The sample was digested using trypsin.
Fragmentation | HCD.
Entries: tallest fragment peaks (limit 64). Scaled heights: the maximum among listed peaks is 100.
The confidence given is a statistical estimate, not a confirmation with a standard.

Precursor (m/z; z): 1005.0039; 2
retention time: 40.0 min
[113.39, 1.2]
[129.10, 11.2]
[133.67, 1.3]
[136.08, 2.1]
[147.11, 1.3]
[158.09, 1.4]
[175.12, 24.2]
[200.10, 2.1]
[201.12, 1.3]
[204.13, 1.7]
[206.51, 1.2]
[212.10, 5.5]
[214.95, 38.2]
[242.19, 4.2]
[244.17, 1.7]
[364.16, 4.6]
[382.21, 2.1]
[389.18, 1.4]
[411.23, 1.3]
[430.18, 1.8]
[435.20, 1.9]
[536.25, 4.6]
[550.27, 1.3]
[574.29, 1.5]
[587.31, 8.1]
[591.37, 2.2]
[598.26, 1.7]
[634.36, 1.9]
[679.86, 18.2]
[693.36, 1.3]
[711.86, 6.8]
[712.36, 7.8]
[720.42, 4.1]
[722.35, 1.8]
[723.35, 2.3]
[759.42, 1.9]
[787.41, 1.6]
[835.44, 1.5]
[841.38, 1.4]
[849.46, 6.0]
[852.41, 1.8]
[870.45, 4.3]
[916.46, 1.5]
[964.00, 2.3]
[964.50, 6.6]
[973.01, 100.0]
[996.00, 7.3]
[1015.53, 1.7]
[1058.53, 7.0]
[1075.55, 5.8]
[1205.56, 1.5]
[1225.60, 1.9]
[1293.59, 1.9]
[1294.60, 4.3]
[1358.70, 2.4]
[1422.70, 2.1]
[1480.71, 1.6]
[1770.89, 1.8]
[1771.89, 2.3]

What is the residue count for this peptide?
The peptide is 16 residues long.

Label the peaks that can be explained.
158.09 (y1-NH3+) | 175.12 (y1+) | 242.19 (b2+) | 587.31 (b5+) | 591.37 (y4+) | 679.86 (y11-CH4SO++) | 711.86 (y11++) | 712.36 (y11++ iso1) | 720.42 (y5+) | 759.42 (a7+) | 787.41 (b7+) | 849.46 (y6+) | 870.45 (b8-CH4SO+) | 973.01 (prec-CH4SO++) | 996.00 (prec-H2O++) | 1058.53 (y8-NH3+) | 1075.55 (y8+) | 1205.56 (y9-NH3+) | 1225.60 (b11-CH4SO+) | 1358.70 (y11-CH4SO+) | 1422.70 (y11+) | 1770.89 (b15-CH4SO+) | 1771.89 (b15-CH4SO+ iso1)

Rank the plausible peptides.
LKTEDSLM[Oxidation]PEEEFLRR
Est. probability: 99%

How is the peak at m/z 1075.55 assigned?
The ion y8+ gives the peak at m/z 1075.55; it corresponds to the last 8 residues (PEEEFLRR), charge 1+.